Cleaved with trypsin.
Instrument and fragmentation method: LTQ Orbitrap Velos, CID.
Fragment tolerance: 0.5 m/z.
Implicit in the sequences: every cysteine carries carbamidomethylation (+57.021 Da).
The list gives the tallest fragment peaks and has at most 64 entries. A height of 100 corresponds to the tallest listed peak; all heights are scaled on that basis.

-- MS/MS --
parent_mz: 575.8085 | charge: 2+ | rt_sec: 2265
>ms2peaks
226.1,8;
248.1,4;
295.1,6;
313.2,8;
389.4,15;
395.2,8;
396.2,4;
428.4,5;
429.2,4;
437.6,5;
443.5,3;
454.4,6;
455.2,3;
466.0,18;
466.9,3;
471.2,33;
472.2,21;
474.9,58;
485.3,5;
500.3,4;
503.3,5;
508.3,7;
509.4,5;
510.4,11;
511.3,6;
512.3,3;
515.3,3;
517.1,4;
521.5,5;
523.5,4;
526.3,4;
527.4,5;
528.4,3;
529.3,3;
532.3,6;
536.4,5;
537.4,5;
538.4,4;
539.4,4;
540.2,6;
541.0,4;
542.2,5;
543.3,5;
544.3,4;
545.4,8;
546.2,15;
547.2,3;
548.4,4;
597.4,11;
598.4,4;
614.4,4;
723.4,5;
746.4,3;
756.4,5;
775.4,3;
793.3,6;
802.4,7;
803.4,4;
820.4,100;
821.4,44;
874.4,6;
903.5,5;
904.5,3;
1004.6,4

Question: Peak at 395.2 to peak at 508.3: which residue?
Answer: Spacing 113.1 -> leucine or isoleucine (L/I), residue mass 113.1.

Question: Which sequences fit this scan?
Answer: SDKPNTLFTK (99%)

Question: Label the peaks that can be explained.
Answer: 248.1 [y2], 313.2 [b3-H2O], 395.2 [y3], 466.0 [y8-H2O 2+], 474.9 [y8 2+], 508.3 [y4], 542.2 [b5], 723.4 [y6], 756.4 [b7], 802.4 [y7-H2O], 820.4 [y7], 821.4 [y7 isotope], 903.5 [b8], 904.5 [b8 isotope], 1004.6 [b9]

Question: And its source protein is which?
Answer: Uncharacterized protein (mhp537, Q600B9, Mesomycoplasma hyopneumoniae), residues 71 to 80 (not unique: other genes encoding it, 1).

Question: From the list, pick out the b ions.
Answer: b5, b7, b8 and b9.

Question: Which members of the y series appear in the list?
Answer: y2, y3, y4, y6, y7 and y8.